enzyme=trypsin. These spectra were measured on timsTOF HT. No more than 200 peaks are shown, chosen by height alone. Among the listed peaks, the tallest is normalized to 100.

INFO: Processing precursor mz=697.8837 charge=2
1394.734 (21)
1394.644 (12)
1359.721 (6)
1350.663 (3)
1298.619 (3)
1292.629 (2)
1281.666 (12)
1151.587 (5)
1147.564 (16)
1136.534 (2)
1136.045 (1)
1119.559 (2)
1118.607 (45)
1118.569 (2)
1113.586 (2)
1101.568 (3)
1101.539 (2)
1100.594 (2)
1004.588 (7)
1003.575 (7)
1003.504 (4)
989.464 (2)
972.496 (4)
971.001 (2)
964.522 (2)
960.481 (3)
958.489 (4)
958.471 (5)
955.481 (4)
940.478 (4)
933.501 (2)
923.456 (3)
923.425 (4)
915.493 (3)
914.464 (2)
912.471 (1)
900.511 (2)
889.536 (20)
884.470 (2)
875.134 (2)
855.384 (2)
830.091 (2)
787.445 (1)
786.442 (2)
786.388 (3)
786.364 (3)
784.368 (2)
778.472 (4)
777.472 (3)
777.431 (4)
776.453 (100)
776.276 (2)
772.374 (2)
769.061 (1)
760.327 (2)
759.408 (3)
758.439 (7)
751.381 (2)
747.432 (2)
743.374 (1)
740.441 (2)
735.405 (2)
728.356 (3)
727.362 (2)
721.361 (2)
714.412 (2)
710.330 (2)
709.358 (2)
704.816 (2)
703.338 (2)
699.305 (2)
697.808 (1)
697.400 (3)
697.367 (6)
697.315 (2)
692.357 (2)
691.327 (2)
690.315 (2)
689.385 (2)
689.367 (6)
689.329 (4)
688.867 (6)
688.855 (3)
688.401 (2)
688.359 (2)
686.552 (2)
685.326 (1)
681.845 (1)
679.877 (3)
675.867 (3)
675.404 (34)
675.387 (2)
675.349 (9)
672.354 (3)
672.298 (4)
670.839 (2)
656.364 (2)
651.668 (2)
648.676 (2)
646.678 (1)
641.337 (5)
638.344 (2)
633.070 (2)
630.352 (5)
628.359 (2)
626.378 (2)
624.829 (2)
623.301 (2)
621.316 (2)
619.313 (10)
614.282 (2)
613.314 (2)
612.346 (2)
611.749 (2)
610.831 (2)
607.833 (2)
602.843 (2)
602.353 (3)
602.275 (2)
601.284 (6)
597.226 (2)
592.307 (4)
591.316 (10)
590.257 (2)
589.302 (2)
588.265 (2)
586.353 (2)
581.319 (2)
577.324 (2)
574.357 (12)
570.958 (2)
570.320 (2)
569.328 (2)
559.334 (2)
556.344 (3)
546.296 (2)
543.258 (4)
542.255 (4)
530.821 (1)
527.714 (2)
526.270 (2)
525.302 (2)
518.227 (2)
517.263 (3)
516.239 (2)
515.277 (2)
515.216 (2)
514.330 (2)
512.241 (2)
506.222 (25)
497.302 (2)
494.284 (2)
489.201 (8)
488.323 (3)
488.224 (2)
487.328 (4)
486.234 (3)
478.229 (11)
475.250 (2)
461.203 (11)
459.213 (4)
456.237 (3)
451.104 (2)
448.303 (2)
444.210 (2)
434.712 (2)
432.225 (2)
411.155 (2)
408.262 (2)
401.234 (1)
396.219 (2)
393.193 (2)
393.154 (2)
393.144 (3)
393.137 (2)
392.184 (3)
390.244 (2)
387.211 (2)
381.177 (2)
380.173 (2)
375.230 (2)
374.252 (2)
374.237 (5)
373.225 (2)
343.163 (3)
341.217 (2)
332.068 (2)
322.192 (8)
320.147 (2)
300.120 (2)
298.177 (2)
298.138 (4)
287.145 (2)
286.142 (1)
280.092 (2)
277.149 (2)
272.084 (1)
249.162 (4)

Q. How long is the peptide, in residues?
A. 12 residues long.

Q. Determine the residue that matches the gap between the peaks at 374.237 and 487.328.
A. They sit 113.091 apart, and that matches leucine or isoleucine (L/I) (residue mass 113.084).

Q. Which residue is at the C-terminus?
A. Lysine [K].

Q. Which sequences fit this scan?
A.
  LYDNITTSINIK (0.99)

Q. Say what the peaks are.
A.
  249.162 a(2)
  277.149 b(2)
  341.217 internal INI
  343.163 internal DNI
  374.237 y(3)
  392.184 b(3)
  393.144 internal YDN
  444.210 internal DNIT
  478.229 a(4)
  487.328 y(4)
  489.201 b(4)-NH3
  506.222 b(4)
  556.344 y(5)-H2O
  574.357 y(5)
  591.316 a(5)
  602.275 b(5)-NH3
  619.313 b(5)
  641.337 y(11)++
  675.404 y(6)
  688.867 p-H2O++
  689.367 p-NH3++
  703.338 b(6)-NH3
  758.439 y(7)-H2O
  776.453 y(7)
  889.536 y(8)
  1003.504 b(9)-H2O
  1003.575 y(9)
  1004.588 y(9) M+1
  1100.594 y(10)-H2O
  1101.568 y(10)-NH3
  1118.607 y(10)
  1281.666 y(11)